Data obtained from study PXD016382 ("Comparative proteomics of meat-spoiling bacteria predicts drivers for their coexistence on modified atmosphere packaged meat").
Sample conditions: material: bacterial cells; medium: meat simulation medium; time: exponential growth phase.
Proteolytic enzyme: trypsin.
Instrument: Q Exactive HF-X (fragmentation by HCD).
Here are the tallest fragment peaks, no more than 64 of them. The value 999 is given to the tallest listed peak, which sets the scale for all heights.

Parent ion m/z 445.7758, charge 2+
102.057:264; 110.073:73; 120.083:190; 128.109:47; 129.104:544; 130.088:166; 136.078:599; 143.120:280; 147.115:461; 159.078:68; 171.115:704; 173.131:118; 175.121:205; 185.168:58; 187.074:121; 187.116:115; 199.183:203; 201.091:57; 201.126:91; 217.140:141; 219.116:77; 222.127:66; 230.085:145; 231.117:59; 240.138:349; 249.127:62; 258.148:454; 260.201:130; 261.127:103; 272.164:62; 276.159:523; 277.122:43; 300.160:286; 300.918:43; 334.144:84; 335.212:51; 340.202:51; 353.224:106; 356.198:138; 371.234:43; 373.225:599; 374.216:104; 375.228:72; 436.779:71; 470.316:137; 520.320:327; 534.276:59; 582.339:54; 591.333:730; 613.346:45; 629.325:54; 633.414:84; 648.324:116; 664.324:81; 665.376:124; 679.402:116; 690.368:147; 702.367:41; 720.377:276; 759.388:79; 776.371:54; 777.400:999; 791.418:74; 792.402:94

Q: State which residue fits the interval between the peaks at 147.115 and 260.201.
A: With a residue mass of 113.084, leucine or isoleucine (L/I) matches the gap of 113.086.

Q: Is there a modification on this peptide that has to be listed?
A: Nope.

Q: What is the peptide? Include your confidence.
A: {"EKIPYLK": "highly likely"}

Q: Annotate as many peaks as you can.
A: 136.078 imm Y; 129.104 y1-H2O; 147.115 y1; 258.148 b2; 240.138 b2-H2O; 520.320 y4; 102.057 a1; 130.088 y1-NH3; 260.201 y2; 353.224 b3-H2O; 374.216 internal IPY; 613.346 b5-H2O; 371.234 b3

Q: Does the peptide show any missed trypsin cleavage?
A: 1 missed: after K2.

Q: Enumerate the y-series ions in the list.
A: y1, y2 and y4.